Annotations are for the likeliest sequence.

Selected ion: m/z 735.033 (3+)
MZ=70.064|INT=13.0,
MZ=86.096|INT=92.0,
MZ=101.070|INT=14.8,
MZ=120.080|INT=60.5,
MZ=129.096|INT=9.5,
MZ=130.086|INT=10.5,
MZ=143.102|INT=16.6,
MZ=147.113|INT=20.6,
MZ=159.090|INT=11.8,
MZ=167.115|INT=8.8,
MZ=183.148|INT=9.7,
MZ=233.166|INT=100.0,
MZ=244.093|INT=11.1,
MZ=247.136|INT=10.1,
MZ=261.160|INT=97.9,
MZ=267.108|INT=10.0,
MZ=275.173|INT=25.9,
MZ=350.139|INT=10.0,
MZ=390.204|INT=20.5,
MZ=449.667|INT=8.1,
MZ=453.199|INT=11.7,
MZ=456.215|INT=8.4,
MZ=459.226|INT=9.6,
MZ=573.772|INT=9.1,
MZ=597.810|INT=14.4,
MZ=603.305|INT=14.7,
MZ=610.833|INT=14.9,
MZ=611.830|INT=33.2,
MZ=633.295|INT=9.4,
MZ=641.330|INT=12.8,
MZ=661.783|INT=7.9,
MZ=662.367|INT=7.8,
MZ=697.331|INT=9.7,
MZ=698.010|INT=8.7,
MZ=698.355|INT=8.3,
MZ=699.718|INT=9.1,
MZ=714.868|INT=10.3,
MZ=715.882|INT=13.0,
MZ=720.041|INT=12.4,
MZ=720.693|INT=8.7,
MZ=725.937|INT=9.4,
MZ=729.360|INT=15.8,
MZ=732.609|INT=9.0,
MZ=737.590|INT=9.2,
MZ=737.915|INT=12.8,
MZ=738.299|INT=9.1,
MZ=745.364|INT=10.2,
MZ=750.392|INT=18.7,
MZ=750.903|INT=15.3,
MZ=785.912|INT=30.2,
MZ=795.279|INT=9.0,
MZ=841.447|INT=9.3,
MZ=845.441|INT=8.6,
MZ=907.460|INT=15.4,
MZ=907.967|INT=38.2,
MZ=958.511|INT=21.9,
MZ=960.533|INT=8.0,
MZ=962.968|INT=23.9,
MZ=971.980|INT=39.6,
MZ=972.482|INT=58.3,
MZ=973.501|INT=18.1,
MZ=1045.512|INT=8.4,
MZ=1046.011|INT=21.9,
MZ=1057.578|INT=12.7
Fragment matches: 86.096 = L/I immonium, 120.080 = F immonium, 130.086 = y(1)-NH3, 147.113 = y(1), 233.166 = a(2), 244.093 = int EN, 261.160 = b(2), 275.173 = y(3), 390.204 = b(3), 573.772 = b(10)++, 603.305 = y(6), 633.295 = b(5), 714.868 = y(13)++, 729.360 = p-NH3+++, 750.392 = y(14)++, 785.912 = y(15)++, 841.447 = y(16)-H2O++, 845.441 = y(8), 907.460 = b(16)++, 958.511 = y(9), 962.968 = y(18)-H2O++, 971.980 = y(18)++, 972.482 = y(18)++ M+1, 1045.512 = y(19)++, 1057.578 = y(10)
Best hit: LFENEAAFSHVLELNVDGAK
Match confidence: 50%
Close rivals: LFENEAAFSHVIELNVDGAK - 50%
The sequence fits with Ile and with Leu.
Precursor neutral mass: 2202.077 Da

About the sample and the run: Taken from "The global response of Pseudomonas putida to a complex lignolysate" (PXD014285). organism=Pseudomonas putida KT2440. Conditions of this sample: strain: KT2440; material: cell pellet; time: 10 hours. Peptides were generated by digestion with trypsin. Acquired on 6550 iFunnel Q-TOF LC/MS.